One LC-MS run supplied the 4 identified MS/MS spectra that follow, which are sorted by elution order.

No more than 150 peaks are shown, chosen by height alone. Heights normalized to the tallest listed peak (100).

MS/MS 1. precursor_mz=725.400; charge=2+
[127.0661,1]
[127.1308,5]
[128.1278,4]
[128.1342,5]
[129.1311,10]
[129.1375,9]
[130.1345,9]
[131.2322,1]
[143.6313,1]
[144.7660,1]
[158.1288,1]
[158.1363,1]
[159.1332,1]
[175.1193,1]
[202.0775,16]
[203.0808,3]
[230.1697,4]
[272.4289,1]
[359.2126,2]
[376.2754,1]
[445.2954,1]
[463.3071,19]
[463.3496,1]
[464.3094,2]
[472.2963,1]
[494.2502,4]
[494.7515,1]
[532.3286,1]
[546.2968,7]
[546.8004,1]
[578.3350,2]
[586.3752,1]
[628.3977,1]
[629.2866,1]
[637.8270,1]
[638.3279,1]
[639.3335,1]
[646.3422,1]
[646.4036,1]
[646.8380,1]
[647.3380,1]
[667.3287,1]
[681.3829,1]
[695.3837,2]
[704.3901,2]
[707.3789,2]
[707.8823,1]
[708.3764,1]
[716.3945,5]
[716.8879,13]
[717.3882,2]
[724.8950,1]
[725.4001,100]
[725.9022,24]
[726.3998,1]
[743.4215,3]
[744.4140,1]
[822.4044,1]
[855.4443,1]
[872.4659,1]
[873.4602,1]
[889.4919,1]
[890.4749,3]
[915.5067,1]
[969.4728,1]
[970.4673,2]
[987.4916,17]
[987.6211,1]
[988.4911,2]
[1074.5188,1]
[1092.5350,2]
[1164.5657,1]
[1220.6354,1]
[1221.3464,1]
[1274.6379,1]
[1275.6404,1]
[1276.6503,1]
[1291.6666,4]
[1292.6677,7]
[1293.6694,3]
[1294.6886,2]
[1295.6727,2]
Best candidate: [TMT6plex]-ELRDEN[Deamidated]SK[TMT6plex]
Confidence: 0.99
Other contenders: none close
Assignments:
reporter	127.1308
reporter	128.1278
reporter	128.1342
reporter	129.1311
reporter	129.1375
reporter	130.1345
whole tag	230.1697
b1	359.2126
y1	376.2754
y2-H2O	445.2954
y2	463.3071
y2 13C	464.3094
b2	472.2963
b6(2+)	494.2502
b6(2+) 13C	494.7515
y7(2+)	546.2968
y7(2+) 13C	546.8004
y3	578.3350
b3	628.3977
y4	707.3789
y4 13C	708.3764
prec-H2O(2+)	716.3945
prec-NH3(2+)	716.8879
prec-NH3(2+) 13C	717.3882
prec(2+)	725.4001
prec(2+) 13C	725.9022
prec(2+) 13C2	726.3998
b4	743.4215
y5	822.4044
b5-NH3	855.4443
b5	872.4659
b6-NH3	970.4673
b6	987.4916
b6 13C	988.4911
b7	1074.5188

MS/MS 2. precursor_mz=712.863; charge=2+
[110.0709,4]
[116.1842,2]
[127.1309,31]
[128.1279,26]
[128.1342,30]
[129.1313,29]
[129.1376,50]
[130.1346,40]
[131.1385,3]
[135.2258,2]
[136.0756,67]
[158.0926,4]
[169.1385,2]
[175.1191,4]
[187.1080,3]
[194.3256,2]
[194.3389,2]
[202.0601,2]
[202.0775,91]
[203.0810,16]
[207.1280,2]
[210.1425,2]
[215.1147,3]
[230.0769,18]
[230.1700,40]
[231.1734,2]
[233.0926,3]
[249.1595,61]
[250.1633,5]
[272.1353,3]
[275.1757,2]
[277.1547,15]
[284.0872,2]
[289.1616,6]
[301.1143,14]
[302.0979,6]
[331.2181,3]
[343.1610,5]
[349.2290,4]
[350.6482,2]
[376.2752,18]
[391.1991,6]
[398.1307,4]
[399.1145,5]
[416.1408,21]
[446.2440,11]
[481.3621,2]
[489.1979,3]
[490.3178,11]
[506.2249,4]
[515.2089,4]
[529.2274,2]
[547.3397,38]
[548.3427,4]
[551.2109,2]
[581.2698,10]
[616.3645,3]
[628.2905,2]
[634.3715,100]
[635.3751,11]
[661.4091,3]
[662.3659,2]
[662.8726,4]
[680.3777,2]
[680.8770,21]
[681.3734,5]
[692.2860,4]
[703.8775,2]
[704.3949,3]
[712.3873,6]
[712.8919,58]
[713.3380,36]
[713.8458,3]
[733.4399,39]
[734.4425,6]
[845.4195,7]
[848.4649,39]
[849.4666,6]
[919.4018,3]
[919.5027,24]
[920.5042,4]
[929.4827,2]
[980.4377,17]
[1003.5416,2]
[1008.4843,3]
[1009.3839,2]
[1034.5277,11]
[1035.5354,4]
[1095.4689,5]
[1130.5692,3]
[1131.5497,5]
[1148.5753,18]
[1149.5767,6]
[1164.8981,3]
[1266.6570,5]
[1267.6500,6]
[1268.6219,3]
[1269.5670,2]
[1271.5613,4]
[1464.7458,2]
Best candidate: YINDADVSGNK[TMT6plex]
Confidence: 0.95
Other contenders: none close
Assignments:
reporter	127.1309
reporter	128.1279
reporter	128.1342
reporter	129.1313
reporter	129.1376
reporter	130.1346
reporter	131.1385
imm Y	136.0756
internal VS	187.1080
internal ND	230.0769
whole tag	230.1700
whole tag 13C	231.1734
a2	249.1595
a2 13C	250.1633
b2	277.1547
internal NDA	301.1143
internal DAD	302.0979
internal IND	343.1610
y1	376.2752
b3	391.1991
internal NDAD	416.1408
b4-NH3	489.1979
y2	490.3178
b4	506.2249
y3	547.3397
y3 13C	548.3427
y4-H2O	616.3645
y4	634.3715
y4 13C	635.3751
b6	692.2860
y5	733.4399
y5 13C	734.4425
y6	848.4649
y6 13C	849.4666
y7	919.5027
y7 13C	920.5042
y8	1034.5277
y8 13C	1035.5354
y9-H2O	1130.5692
y9-NH3	1131.5497
y9	1148.5753
y9 13C	1149.5767

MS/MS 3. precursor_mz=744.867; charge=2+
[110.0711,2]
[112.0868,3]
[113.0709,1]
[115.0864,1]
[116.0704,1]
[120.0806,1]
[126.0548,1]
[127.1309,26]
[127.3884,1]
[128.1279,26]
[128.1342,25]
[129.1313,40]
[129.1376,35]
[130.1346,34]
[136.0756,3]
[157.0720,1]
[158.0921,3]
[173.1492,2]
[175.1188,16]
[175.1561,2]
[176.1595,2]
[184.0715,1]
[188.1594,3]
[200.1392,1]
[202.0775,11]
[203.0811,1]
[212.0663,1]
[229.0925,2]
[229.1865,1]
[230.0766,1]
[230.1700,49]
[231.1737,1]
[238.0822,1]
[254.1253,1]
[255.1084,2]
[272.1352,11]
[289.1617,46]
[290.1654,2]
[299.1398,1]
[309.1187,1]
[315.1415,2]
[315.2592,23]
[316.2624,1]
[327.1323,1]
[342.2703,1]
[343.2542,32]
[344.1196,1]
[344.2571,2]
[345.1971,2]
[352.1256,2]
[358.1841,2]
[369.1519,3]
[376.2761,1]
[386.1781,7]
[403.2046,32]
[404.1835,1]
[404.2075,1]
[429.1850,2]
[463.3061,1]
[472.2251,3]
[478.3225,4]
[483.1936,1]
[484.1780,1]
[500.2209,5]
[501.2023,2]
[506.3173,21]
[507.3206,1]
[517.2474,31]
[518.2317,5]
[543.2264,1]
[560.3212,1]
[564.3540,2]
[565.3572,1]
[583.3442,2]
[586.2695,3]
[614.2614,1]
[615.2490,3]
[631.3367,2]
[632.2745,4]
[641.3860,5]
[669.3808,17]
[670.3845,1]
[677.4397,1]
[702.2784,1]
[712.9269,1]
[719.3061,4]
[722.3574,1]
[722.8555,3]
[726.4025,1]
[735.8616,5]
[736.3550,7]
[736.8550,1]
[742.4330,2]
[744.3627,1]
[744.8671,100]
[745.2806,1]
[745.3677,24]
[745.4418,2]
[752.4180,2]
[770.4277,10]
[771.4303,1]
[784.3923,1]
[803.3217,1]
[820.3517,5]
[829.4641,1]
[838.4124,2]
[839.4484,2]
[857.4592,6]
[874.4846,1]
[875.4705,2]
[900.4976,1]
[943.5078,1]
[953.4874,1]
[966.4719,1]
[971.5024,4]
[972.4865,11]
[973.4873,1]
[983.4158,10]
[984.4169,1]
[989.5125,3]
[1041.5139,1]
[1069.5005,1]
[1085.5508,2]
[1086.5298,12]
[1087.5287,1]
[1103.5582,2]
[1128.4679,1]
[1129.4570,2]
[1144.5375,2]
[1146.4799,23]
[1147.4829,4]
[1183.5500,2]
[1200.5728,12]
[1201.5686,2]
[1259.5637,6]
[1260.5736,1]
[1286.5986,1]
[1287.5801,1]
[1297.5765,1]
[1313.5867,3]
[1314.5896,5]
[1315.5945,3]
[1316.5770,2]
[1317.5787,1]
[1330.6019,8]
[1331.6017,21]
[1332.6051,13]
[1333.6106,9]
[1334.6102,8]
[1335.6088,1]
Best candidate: [TMT6plex]-IYYTSNN[Deamidated]NNR
Confidence: 0.95
Other contenders: none close
Assignments:
imm R-NH3	112.0868
reporter	127.1309
reporter	128.1279
reporter	128.1342
reporter	129.1313
reporter	129.1376
reporter	130.1346
imm Y	136.0756
y1-NH3	158.0921
y1	175.1188
internal NN	229.0925
internal NN[Deamidated]	230.0766
whole tag	230.1700
whole tag 13C	231.1737
y2-NH3	272.1352
y2	289.1617
y2 13C	290.1654
internal YY-CO	299.1398
a1	315.2592
a1 13C	316.2624
internal YY	327.1323
b1	343.2542
internal NN[Deamidated]N	344.1196
b1 13C	344.2571
y3-NH3	386.1781
y3	403.2046
y3 13C	404.2075
a2	478.3225
y4-H2O	500.2209
y4-NH3	501.2023
b2	506.3173
b2 13C	507.3206
y4	518.2317
y5-NH3	615.2490
y5	632.2745
a3	641.3860
b3	669.3808
b3 13C	670.3845
y6-NH3	702.2784
y6	719.3061
prec-H2O(2+)	735.8616
prec-NH3(2+)	736.3550
prec-NH3(2+) 13C	736.8550
a4	742.4330
prec(2+)	744.8671
prec(2+) 13C	745.3677
b4-H2O	752.4180
b4	770.4277
b4 13C	771.4303
y7-NH3	803.3217
y7	820.3517
a5	829.4641
b5-H2O	839.4484
b5	857.4592
a6	943.5078
b6-H2O	953.4874
b6	971.5024
y8	983.4158
y8 13C	984.4169
b7-NH3	1069.5005
b7	1086.5298
b7 13C	1087.5287
y9-H2O	1128.4679
y9-NH3	1129.4570
y9	1146.4799
y9 13C	1147.4829
b8-NH3	1183.5500
b8	1200.5728
b8 13C	1201.5686

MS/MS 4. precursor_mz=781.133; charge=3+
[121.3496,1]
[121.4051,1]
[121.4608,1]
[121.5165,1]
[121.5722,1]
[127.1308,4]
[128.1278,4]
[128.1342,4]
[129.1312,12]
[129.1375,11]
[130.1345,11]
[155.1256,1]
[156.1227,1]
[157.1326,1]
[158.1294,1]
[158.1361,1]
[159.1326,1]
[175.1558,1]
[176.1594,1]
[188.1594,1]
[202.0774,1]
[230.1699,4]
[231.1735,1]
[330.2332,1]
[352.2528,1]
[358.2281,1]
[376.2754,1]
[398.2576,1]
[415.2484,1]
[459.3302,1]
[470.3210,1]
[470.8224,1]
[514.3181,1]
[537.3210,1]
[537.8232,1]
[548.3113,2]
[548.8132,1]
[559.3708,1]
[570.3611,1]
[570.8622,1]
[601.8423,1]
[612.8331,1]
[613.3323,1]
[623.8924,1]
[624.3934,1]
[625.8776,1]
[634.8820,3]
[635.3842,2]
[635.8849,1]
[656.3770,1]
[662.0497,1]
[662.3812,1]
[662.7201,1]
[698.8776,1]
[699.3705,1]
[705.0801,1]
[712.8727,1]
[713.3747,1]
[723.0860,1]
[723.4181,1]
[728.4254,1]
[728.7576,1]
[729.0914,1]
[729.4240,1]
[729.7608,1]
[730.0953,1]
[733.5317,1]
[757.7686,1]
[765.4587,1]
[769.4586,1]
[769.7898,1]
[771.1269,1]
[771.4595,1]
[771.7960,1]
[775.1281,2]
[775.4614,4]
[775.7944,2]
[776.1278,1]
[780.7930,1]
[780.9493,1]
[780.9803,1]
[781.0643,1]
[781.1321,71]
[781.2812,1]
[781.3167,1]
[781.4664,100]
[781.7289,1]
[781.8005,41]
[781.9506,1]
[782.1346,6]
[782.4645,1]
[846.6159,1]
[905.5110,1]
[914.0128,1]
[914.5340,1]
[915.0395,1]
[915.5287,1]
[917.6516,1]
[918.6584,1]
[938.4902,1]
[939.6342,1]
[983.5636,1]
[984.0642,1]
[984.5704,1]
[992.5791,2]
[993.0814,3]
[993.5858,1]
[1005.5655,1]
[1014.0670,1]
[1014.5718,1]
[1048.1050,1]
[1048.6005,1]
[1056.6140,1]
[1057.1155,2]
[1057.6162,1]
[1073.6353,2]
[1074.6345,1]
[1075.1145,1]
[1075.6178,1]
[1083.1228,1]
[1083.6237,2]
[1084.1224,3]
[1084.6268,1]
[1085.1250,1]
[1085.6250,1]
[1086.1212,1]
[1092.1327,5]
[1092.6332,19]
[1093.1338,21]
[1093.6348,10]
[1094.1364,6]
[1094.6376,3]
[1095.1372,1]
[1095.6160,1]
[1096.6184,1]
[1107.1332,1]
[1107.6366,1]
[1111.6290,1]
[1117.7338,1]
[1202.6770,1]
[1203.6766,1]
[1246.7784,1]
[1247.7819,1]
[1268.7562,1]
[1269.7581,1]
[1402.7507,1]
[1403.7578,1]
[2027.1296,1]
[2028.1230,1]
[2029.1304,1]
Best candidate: [TMT6plex]-QGVSK[TMT6plex]DEAEALK[TMT6plex]K[TMT6plex], carrying a sodium ion in place of a proton (+21.982 Da) at an undetermined site
Confidence: 0.90
Other contenders: none close
Assignments:
reporter	127.1308
reporter	128.1278
reporter	128.1342
reporter	129.1312
reporter	129.1375
reporter	130.1345
whole tag	230.1699
whole tag 13C	231.1735
a1	330.2332
b1	358.2281
y1	376.2754
b2	415.2484
y4(2+)	459.3302
b3	514.3181
b6(2+)	537.3210
b6(2+) 13C	537.8232
y6(2+)	570.3611
y6(2+) 13C	570.8622
b7(2+)	601.8423
y7-H2O(2+)	625.8776
y7(2+)	634.8820
y7(2+) 13C	635.3842
y7(2+) 13C2	635.8849
b9(2+)	712.8727
b9(2+) 13C	713.3747
y2	733.5317
prec-H2O(3+)	775.1281
prec-NH3(3+)	775.4614
prec-NH3(3+) 13C	775.7944
prec-NH3(3+) 13C2	776.1278
prec(3+)	781.1321
prec(3+) 13C	781.4664
prec(3+) 13C2	781.8005
prec(3+) 13C3	782.1346
y3	846.6159
y10(2+)	914.5340
y10(2+) 13C	915.0395
y4	917.6516
y4 13C	918.6584
b12(2+)	983.5636
y12-NH3(2+)	984.0642
y12-NH3(2+) 13C	984.5704
y12(2+)	992.5791
y12(2+) 13C	993.0814
y12(2+) 13C2	993.5858
b6-NH3	1056.6140
b6-NH3 13C	1057.6162
b6	1073.6353
b6 13C	1074.6345
b7	1202.6770
b7 13C	1203.6766
y7	1268.7562
y7 13C	1269.7581

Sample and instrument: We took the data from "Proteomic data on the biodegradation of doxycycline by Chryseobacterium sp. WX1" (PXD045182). The sample was prepared from Chryseobacterium sp. P567. Recorded for this sample: strain: WX1; material: cells; time: 24 h; medium: doxycycline degradation medium. The protease here was trypsin. Recorded with HCD fragmentation (instrument: Orbitrap Exploris 480).